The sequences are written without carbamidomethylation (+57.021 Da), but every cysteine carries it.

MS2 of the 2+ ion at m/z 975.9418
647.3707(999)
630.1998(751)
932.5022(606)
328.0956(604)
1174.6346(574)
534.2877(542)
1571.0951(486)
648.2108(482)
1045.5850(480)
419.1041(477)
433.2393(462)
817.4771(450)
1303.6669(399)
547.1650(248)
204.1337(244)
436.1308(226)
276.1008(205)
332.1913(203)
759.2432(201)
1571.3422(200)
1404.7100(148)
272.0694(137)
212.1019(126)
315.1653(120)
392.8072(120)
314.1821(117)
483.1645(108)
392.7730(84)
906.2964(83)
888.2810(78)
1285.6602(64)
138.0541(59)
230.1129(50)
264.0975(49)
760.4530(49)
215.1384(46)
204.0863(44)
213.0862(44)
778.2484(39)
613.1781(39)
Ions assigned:
- y2, 204.1337
- internal QT-H2O, 212.1019
- internal LT, 215.1384
- internal QT, 230.1129
- b2, 272.0694
- internal M[Oxidation]Q, 276.1008
- y3-H2O, 314.1821
- y3-NH3, 315.1653
- y3, 332.1913
- b3, 419.1041
- y4, 433.2393
- internal CM[Oxidation]Q, 436.1308
- b4-CH4SO, 483.1645
- y5, 534.2877
- b4, 547.1650
- b5-H2O, 630.1998
- y6, 647.3707
- b5, 648.2108
- b6-H2O, 759.2432
- y7, 760.4530
- y8, 817.4771
- b7-H2O, 888.2810
- b7, 906.2964
- y9, 932.5022
- y10, 1045.5850
- y11, 1174.6346
- y12-H2O, 1285.6602
- y12, 1303.6669
- y13, 1404.7100
What it could be:
1. [Gln->pyro-Glu]-QCM[Oxidation]QTEEIDGILTTQGK (prob. 99%)
Calculated monoisotopic mass: 1949.8710 Da
Error: -1.0 ppm
Bond coverage: 14 of 16
Order taken from the database: Q1-C2, G16-K17

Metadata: Species of origin: Schistosoma mansoni. The sample: material: esophageal fragment of adult worm; time: adult, 45 days after mouse infection. Proteins were proteolysed with trypsin. Data acquired on Q Exactive HF.